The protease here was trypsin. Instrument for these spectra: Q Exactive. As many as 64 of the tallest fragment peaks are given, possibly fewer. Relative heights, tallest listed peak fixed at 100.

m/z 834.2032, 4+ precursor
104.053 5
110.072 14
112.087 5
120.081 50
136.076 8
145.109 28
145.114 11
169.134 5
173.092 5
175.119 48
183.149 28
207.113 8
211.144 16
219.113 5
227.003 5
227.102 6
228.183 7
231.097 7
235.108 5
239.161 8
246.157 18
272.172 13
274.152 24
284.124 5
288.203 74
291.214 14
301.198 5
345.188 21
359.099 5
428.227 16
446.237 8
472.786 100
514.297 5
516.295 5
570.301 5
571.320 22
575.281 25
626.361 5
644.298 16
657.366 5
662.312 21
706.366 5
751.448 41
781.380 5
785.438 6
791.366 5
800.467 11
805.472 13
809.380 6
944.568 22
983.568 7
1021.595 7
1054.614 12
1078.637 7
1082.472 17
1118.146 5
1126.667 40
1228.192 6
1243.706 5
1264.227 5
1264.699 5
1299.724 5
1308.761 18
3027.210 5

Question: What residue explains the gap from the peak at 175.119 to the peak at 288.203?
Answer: The step is 113.084; leucine or isoleucine (L/I) has residue mass 113.084 and matches it.

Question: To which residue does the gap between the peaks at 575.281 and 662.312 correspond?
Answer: The match is serine (S): gap 87.031, residue mass 87.032.

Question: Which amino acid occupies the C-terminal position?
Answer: Arginine [R].

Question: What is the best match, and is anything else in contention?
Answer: [iTRAQ4plex]-EATESFASDPILYRPVAVALDTK[iTRAQ4plex]GPEIR [near certain]

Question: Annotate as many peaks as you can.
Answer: 112.087 [immonium R-NH3], 120.081 [immonium F], 136.076 [immonium Y], 145.109 [tag ion], 173.092 [internal AT], 175.119 [y1], 183.149 [internal PI-CO], 207.113 [internal SF-CO], 211.144 [internal PI], 219.113 [internal FA], 227.102 [internal PE], 231.097 [internal TE], 235.108 [internal SF], 246.157 [a1], 274.152 [b1], 284.124 [internal GPE], 288.203 [y2], 345.188 [b2], 428.227 [b3-H2O], 446.237 [b3], 472.786 [y7^2], 514.297 [y4], 516.295 [internal YRPV], 571.320 [y5], 575.281 [b4], 644.298 [b5-H2O], 662.312 [b5], 751.448 [y19^3], 781.380 [a6], 791.366 [b6-H2O], 805.472 [y14^2], 809.380 [b6], 944.568 [y7], 1021.595 [y17^2], 1082.472 [b9], 1118.146 [y19-NH3^2], 1126.667 [y19^2], 1243.706 [y10]

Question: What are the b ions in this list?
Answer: b1, b2, b3, b4, b5, b6 and b9.

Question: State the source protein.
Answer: Pyruvate kinase PKM (Pkm, P52480), residues 93 to 120.

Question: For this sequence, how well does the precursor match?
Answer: Calculated m/z: 834.2038; error: -0.7 ppm.